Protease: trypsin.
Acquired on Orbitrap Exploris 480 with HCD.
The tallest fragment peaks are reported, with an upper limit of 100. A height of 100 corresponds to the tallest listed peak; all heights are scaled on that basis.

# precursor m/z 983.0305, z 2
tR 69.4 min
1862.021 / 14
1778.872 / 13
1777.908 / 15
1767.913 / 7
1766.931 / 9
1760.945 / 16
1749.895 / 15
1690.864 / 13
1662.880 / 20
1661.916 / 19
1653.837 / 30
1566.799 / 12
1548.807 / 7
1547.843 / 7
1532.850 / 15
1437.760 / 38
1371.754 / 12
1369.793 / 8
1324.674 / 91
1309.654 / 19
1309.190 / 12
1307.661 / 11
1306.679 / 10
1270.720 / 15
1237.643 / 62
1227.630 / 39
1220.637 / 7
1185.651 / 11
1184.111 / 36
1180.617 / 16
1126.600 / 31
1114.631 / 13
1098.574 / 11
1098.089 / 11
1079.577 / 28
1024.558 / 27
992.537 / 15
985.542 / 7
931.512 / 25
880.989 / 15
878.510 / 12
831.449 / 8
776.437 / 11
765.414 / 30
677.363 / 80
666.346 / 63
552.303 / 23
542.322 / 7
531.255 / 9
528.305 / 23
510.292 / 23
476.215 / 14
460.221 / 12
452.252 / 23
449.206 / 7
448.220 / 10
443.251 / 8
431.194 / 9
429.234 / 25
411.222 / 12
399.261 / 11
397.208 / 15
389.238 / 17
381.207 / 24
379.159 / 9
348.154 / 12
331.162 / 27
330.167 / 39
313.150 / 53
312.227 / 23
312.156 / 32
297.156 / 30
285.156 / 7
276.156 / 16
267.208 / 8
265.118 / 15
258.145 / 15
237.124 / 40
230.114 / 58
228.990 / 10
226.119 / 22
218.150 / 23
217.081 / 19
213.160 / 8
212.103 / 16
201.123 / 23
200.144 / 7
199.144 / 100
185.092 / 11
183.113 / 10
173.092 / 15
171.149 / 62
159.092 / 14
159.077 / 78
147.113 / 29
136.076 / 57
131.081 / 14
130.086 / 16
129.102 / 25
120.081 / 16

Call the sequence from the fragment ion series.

The precursor at m/z 983.0305, charge 2+, has a neutral mass of 1964.046 Da.

y series | from C-terminus | start H2O + H+ (19.018):
y1 147.113: +128.095 = K
y2 276.156: +129.043 = E
y3 389.238: +113.082 = L/I
y4 552.303: +163.065 = Y
y5 666.346: +114.043 = N
y6 765.414: +99.068 = V
y8 992.537: +227.123 = a gap that fits A + R, or L/I + N, or Q + V (order open)
y9 1079.577: +87.040 = S
y10 1180.617: +101.040 = T
y11 1237.643: +57.026 = G
y12 1324.674: +87.031 = S
y13 1437.760: +113.086 = L/I
y14 1566.799: +129.039 = E
y15 1653.837: +87.038 = S
y16 1766.931: +113.094 = L/I
Whole peptide (MH+) minus the last y ion: 198.12 = tentatively V + V

From the N-terminus, the b series, with one proton (1.007) as its origin:
b2 199.144: +198.137 = tentatively V + V
b3 312.227: +113.083 = L/I
b4 399.261: +87.034 = S
b5 528.305: +129.044 = E

What the steps support is [198.137 Da]LSELSGTS[227.123 Da]VNYLEK; they leave the rest open. L is written for L/I.

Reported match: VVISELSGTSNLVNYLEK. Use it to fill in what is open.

VV accounts for the 198.137 gap (calc. 198.137).
NL accounts for the 227.123 gap (calc. 227.127).
Peptide mass: 1964.047 Da (calculated).

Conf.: 0.99
Ion assignments: b2 (199.144) | y12 (1324.674) | y5 (666.346) | a2 (171.149) | y11 (1237.643) | immonium Y (136.076) | internal-ISE (330.167) | y13 (1437.760) | internal-ISE-H2O (312.156) | y15 (1653.837) | y6 (765.414) | y1 (147.113) | y9 (1079.577) | internal-VISE (429.234) | y1-H2O (129.102) | b3 (312.227) | y4 (552.303) | b5 (528.305) | b5-H2O (510.292) | y3 (389.238) | y2 (276.156) | y10 (1180.617) | y1-NH3 (130.086) | y2-H2O (258.145) | y8 (992.537) | y16-NH3 (1749.895) | y14 (1566.799) | y12-NH3 (1307.661) | b4 (399.261) | y16 (1766.931) | internal-ISEL (443.251) | y14-H2O (1548.807)